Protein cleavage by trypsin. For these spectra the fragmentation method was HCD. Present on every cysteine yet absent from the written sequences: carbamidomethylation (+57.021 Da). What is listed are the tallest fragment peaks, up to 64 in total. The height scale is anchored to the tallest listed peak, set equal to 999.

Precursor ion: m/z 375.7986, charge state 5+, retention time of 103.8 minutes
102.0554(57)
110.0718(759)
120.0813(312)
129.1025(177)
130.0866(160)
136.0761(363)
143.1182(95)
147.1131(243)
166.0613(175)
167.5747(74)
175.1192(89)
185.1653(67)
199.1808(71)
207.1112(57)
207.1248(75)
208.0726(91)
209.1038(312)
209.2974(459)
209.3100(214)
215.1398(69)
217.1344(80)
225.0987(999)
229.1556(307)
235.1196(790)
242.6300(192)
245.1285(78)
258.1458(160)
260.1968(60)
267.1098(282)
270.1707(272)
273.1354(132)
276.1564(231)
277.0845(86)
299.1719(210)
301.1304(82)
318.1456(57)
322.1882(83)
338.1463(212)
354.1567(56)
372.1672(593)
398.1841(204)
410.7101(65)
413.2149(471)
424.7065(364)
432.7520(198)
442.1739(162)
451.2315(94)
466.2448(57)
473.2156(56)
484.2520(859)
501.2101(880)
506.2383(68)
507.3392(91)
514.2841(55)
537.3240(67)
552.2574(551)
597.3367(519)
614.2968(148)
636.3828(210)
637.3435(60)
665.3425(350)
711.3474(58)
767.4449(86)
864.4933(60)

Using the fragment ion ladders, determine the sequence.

The 5+ precursor at m/z 375.7986 corresponds to a neutral mass of 1873.957 Da.

y ions, from the C-terminus, starting at water plus a proton (19.018):
y1 147.1131: +128.0953 = K
y2 276.1564: +129.0433 = maybe E
y3 413.2149: +137.0585 = H
y4 484.2520: +71.0371 = A
y5 597.3367: +113.0847 = L/I
y7 767.4449: +170.1082 = a gap, perhaps A + V, or G + L/I
y8 864.4933: +97.0484 = P
The whole peptide (MH+) lies 1010.47 above the last y ion, matching an unassigned stretch

In the b series, reading runs from the N-terminus and begins at a proton (1.007):
b2 225.0987: +224.0914 = a gap, perhaps H + S
b3 372.1672: +147.0685 = F
b4 501.2101: +129.0429 = E
b5 614.2968: +113.0867 = L/I
b6 711.3474: +97.0506 = P

From b 711.3474, y 864.4933 and the neutral mass: 300.13 = a gap, perhaps H + Y, or N + W

From these steps alone: (224.0914 Da)FELP(300.13 Da)P(170.1082 Da)LAH(129.0433 Da)K. Leu and Ile weigh the same, so both are written L.

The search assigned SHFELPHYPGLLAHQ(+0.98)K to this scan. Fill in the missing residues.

224.0914 Da is SH, whose residues add up to 224.091.
300.13 Da is HY, whose residues add up to 300.122.
170.1082 Da is GL, whose residues add up to 170.106.
129.0433 Da is Q(+0.98), whose residues add up to 129.043.
The whole peptide comes to 1873.948 Da, against 1873.957 measured.

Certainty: confident, 99%
Ion assignments: 102.0554: immonium E, 110.0718: immonium H, 120.0813: immonium F, 129.1025: y1-H2O, 130.0866: y1-NH3, 136.0761: immonium Y, 147.1131: y1, 207.1112: y3++, 207.1248: int. PH-CO, 209.1038: int. AH, 225.0987: b2, 235.1196: int. PH, 242.6300: y4++, 258.1458: y2-H2O, 267.1098: int. HQ(+0.98), 273.1354: int. HY-CO, 276.1564: y2, 299.1719: y5++, 301.1304: int. HY, 318.1456: int. YPG, 322.1882: int. LAH, 338.1463: int. AHQ(+0.98), 354.1567: b3-H2O, 372.1672: b3, 398.1841: int. PHY, 413.2149: y3, 424.7065: b7++, 432.7520: y8++, 451.2315: int. LAHQ(+0.98), 466.2448: y4-H2O, 473.2156: a4, 484.2520: y4, 501.2101: b4, 506.2383: b8++, 514.2841: y9++, 552.2574: int. PHYPG, 597.3367: y5, 614.2968: b5, 665.3425: int. PHYPGL, 711.3474: b6, 767.4449: y7, 864.4933: y8